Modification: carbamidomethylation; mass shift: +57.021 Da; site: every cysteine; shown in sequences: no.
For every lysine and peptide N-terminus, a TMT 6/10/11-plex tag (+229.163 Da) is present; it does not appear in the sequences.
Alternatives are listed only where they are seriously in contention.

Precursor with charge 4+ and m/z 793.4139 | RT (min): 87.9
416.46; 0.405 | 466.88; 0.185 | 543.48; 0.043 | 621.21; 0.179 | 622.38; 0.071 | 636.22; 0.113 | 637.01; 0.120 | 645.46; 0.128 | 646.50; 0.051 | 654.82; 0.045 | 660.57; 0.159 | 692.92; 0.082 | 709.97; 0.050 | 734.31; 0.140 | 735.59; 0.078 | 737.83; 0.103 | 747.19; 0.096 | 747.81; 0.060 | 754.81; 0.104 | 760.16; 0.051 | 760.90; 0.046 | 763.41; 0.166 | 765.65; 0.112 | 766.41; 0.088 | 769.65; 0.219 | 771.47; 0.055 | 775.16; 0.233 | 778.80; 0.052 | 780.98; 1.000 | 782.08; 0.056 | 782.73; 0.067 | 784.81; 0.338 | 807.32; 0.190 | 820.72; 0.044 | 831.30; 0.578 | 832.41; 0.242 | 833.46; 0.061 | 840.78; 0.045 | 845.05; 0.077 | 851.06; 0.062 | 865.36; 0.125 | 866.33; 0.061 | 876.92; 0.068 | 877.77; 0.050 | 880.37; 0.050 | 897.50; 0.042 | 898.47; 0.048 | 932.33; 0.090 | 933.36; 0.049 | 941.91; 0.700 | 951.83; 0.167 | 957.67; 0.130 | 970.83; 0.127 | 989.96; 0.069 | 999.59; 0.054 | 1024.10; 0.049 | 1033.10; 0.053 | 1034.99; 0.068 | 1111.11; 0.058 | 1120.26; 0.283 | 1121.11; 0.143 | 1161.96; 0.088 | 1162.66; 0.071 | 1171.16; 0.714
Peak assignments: 621.21 [y5+]; 734.31 [y6+]; 831.30 [y7+]; 416.46 [y7++]; 932.33 [y8+]; 466.88 [y8++]; 645.46 [y11++]; 709.97 [y12++]; 876.92 [b14++]; 941.91 [b15++]; 989.96 [b16++]; 1120.26 [b18++]; 622.38 [y5+ M+1]; 832.41 [y7+ M+1]; 933.36 [y8+ M+1]
Possible sequences:
1. NWTLLSYPGAGHLIEPPYTPLCQASR, probability 90%
Formula: C142[13C]4H221N36[15N]O40S; Theoretical neutral mass: 3169.6222 Da; Error: +1.4 ppm; Explained intensity: 35%; Bond coverage: 7 of 25; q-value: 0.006; Neutral mass: 3169.626 Da

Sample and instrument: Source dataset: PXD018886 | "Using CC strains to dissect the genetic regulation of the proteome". Sample from Mus musculus. Conditions of this sample: material: liver; strain: Collaborative Cross inbred strains (mixed); mixed: 10 Collaborative Cross mice of both sexes plus pooled reference channel. The digest was prepared with trypsin. Recorded with CID fragmentation (instrument: Orbitrap Fusion Lumos). Fragments were measured at unit resolution, so match them within 0.5 m/z.